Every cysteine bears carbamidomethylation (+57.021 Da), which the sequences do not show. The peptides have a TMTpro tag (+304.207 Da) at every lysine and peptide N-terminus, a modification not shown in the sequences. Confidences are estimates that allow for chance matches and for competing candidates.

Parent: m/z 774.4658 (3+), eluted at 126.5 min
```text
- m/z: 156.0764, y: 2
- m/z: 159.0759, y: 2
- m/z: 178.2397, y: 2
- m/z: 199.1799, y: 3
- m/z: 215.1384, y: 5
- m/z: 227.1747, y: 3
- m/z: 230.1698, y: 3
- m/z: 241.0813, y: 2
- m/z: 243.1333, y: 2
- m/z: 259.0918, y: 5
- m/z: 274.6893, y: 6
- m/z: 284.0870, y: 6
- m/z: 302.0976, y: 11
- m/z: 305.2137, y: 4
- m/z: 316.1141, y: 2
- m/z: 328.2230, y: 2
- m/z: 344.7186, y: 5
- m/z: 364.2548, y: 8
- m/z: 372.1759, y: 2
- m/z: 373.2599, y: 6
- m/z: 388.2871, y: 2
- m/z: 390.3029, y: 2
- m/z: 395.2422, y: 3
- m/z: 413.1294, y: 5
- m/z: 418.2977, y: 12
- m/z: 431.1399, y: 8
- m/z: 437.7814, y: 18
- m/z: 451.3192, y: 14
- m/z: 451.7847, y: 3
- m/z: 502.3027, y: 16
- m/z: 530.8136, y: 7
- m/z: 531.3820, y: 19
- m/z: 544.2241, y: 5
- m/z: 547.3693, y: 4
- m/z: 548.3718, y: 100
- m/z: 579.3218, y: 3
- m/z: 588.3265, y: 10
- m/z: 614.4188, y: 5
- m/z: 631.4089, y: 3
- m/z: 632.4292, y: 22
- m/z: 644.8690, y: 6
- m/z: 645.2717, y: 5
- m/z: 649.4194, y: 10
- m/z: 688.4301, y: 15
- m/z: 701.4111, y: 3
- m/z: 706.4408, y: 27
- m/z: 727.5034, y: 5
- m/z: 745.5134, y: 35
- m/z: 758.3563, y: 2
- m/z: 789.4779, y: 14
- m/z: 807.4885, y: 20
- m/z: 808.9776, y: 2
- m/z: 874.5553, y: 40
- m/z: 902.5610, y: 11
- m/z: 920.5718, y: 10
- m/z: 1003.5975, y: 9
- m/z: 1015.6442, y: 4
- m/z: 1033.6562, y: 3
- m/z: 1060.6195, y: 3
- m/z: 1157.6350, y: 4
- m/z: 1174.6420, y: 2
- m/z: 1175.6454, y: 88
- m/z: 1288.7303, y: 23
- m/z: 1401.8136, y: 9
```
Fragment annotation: 451.3192 = y1 +K; 548.3718 = y2 +P; 274.6893 = y2++; 649.4194 = y3 +T; 706.4408 = y4 +G; 807.4885 = y5 +T; 920.5718 = y6 +L; 1033.6562 = y7 +I; 418.2977 = b1 +I; 531.3820 = b2 +I; 632.4292 = b3 +T; 745.5134 = b4 +L; 874.5553 = b5 +E; 1003.5975 = b6 +E; 1060.6195 = b7 +G; 1175.6454 = b8 +D; 1288.7303 = b9 +I; 1401.8136 = b10 +I; 631.4089 = y3-H2O; 688.4301 = y4-H2O; 344.7186 = y4-H2O++; 789.4779 = y5-H2O; 395.2422 = y5-H2O++; 902.5610 = y6-H2O; 451.7847 = y6-H2O++; 1015.6442 = y7-H2O; 614.4188 = b3-H2O; 727.5034 = b4-H2O; 1157.6350 = b8-H2O; 390.3029 = a1; 159.0759 = TG internal; 199.1799 = II-CO internal; 215.1384 = IT internal; 227.1747 = II internal; 241.0813 = EE-H2O internal; 243.1333 = LE internal; 259.0918 = EE internal; 284.0870 = EGD-H2O internal; 302.0976 = EGD internal; 316.1141 = EEG internal; 328.2230 = ITL internal; 372.1759 = LEE internal; 431.1399 = EEGD internal; 305.2137 = tag ion
Proposed sequence: IITLEEGDIILTGTPK [99%]
Elemental formula: C93[13C]14H183N19[15N]4O32; Calculated mass: 2320.3751 Da; Precursor mass error: +0.2 ppm; Share of listed intensity explained: 84%; Backbone bonds with an ion: 15 of 15; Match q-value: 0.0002; Species: Homo sapiens; Order not shown by the fragments: none

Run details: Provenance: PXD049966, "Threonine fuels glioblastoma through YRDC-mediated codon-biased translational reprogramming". Biological source: Homo sapiens. Experimental condition: strain: GSC456; material: glioblastoma stem cells; health: glioblastoma; fraction: 04. Enzymatic digestion was performed using trypsin. Note that the data were acquired on Orbitrap Fusion Lumos with HCD fragmentation.